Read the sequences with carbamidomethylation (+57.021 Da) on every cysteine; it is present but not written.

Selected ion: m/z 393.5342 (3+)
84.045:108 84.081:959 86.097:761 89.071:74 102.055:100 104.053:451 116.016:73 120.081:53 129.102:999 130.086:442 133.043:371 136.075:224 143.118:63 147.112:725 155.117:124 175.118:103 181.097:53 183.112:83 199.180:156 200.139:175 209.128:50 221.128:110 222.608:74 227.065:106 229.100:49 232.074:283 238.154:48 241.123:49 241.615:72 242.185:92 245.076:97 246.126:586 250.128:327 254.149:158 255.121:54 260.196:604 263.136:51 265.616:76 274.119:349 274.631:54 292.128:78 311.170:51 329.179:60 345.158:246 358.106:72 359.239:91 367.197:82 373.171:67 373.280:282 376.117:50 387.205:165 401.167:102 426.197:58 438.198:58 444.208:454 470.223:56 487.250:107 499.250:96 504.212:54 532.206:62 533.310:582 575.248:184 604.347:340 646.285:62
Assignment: AKQ(+0.98)DMACLLK (confidence 0.99)
PTMs: deamidation on Q3
Formula: C49H87N13O16S2
Explained intensity: 76%
Cleavages seen: 8 of 9
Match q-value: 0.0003
Residues whose order the peaks leave open: A1-K2
Peak labels:
84.045 108 n/a
84.081 959 immonium K-17
86.097 761 immonium L/I
89.071 74 n/a
102.055 100 n/a
104.053 451 immonium M
116.016 73 n/a
120.081 53 n/a
129.102 999 y1-18
130.086 442 y1-17
133.043 371 immonium C(cam)
136.075 224 n/a
143.118 63 n/a
147.112 725 y1
155.117 124 n/a
175.118 103 n/a
181.097 53 n/a
183.112 83 b2-17
199.180 156 n/a
200.139 175 b2
209.128 50 n/a
221.128 110 n/a
222.608 74 b4^2
227.065 106 n/a
229.100 49 n/a
232.074 283 internal AC
238.154 48 n/a
241.123 49 n/a
241.615 72 n/a
242.185 92 y2-18
245.076 97 internal Q(+0.98)D
246.126 586 internal CL-28
250.128 327 n/a
254.149 158 n/a
255.121 54 n/a
260.196 604 y2
263.136 51 n/a
265.616 76 n/a
274.119 349 internal CL
274.631 54 n/a
292.128 78 n/a
311.170 51 b3-18
329.179 60 b3
345.158 246 internal ACL
358.106 72 n/a
359.239 91 n/a
367.197 82 n/a
373.171 67 internal KQ(+0.98)D
373.280 282 y3
376.117 50 internal Q(+0.98)DM
387.205 165 internal CLL
401.167 102 n/a
426.197 58 b4-18
438.198 58 n/a
444.208 454 b4
470.223 56 n/a
487.250 107 n/a
499.250 96 n/a
504.212 54 internal KQ(+0.98)DM
532.206 62 n/a
533.310 582 y4
575.248 184 b5
604.347 340 y5
646.285 62 b6

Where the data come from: In terms of species, the sample is from Mus musculus. Experimental condition: treatment: anti-MCCA antibody pull-down. Proteolysis: trypsin. These are HCD spectra acquired on Q Exactive.